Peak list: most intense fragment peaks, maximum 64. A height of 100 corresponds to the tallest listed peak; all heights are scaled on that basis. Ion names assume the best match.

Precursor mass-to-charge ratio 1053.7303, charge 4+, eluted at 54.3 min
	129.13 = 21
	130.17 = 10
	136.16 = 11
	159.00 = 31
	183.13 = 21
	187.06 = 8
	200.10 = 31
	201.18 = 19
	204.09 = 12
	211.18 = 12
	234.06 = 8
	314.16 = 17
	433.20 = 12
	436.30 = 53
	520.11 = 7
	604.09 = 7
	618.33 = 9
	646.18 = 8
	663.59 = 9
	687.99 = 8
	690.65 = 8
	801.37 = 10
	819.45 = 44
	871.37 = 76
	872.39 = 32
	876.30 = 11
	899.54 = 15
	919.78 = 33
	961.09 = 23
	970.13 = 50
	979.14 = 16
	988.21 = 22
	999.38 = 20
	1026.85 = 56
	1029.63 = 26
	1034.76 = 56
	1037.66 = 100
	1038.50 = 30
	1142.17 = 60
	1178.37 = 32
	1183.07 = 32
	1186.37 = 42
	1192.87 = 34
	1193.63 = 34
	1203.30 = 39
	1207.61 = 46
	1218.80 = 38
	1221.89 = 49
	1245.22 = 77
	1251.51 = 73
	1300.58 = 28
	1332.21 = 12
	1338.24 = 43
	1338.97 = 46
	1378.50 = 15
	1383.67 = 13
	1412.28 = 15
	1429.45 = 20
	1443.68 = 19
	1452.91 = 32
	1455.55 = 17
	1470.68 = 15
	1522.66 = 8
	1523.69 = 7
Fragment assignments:
204.09 y2
618.33 y7
871.37 y9
436.30 y9^2+
819.45 y16^2+
876.30 y17^2+
970.13 y19^2+
1034.76 y20^2+
1142.17 y22^2+
1207.61 y23^2+
1338.24 y38^3+
200.10 b2
314.16 b3
899.54 b17^2+
129.13 y1-H2O
187.06 y2-NH3
183.13 b2-NH3
1378.50 b13-NH3
433.20 a4
520.11 a5
1221.89 y35^3+ or b23-H2O^2+
136.16 imm. Y
872.39 y9 isotope
ID: AQNFSSGSREPFSGPTFMSQETSLGSSQYEDPRGAQSAGK as its M+1 isotope (0.90)
Chemical formula: C177H268N52O66S; Matched intensity: 39%; Organism: Mus musculus; Measured neutral mass: 4210.892 Da (M+1 peak)

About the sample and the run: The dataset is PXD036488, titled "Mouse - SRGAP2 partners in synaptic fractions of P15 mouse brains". The biological material was derived from Mus musculus. Digestion: trypsin. Instrument = Orbitrap Fusion; fragmentation = HCD. Low-resolution MS/MS; allow 0.5 m/z on fragment masses.